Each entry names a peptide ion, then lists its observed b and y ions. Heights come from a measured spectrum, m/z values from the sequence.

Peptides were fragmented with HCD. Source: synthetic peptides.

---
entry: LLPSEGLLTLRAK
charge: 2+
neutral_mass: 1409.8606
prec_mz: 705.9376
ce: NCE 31
mz: [147.113, 218.150, 227.175, 374.251, 487.335, 500.811, 544.327, 588.383, 592.854, 597.324, 649.396, 701.467, 814.551, 871.572, 1000.615, 1087.647, 1184.700]
intensity: [21, 6, 58, 21, 24, 22, 45, 88, 1000, 25, 58, 100, 25, 133, 74, 94, 251]
ann: ["y1", "y2", "b2", "y3", "y4", "y9++", "y10++", "y5", "y11++", "b6", "y12++", "y6", "y7", "y8", "y9", "y10", "y11"]

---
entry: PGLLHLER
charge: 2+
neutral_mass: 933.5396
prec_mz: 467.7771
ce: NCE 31
mz: [155.081, 175.119, 268.166, 277.656, 304.162, 334.198, 390.740, 417.246, 419.251, 518.309, 554.305, 667.389, 780.473, 837.494]
intensity: [609, 463, 829, 158, 130, 187, 124, 290, 468, 112, 1000, 541, 171, 578]
ann: ["b2", "y1", "b3", "y4++", "y2", "y5++", "y6++", "y3", "y7++", "b5", "y4", "y5", "y6", "y7"]

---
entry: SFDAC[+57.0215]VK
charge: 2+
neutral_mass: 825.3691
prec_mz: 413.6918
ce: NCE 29
mz: [147.113, 235.108, 246.181, 350.135, 370.176, 406.212, 421.172, 477.249, 592.276, 739.344]
intensity: [61, 131, 135, 27, 25, 122, 3, 263, 1000, 73]
ann: ["y1", "b2", "y2", "b3", "y6++", "y3", "b4", "y4", "y5", "y6"]

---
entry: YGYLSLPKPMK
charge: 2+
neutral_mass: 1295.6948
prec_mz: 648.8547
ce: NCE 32
mz: [147.113, 221.092, 278.153, 375.206, 384.155, 457.281, 497.239, 503.301, 538.812, 567.323, 584.271, 600.354, 697.356, 713.438, 800.470, 913.554, 1076.617, 1133.639]
intensity: [269, 359, 76, 769, 709, 93, 52, 81, 115, 110, 71, 886, 39, 197, 1000, 480, 86, 173]
ann: ["y1", "b2", "y2", "y3", "b3", "y8++", "b4", "y4", "y9++", "y10++", "b5", "y5", "b6", "y6", "y7", "y8", "y9", "y10"]

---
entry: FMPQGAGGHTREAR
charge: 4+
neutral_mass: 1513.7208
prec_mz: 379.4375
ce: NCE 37
mz: [175.119, 246.156, 266.154, 276.147, 279.116, 295.155, 316.677, 318.834, 375.199, 385.207, 413.718, 442.228, 477.747, 506.258, 570.287, 632.347]
intensity: [758, 1000, 37, 30, 99, 94, 288, 42, 219, 203, 199, 812, 210, 876, 530, 28]
ann: ["y1", "y2", "y4++", "y7+++", "b2", "y8+++", "y5++", "y9+++", "y3", "y6++", "y7++", "y8++", "y9++", "y10++", "y11++", "y5"]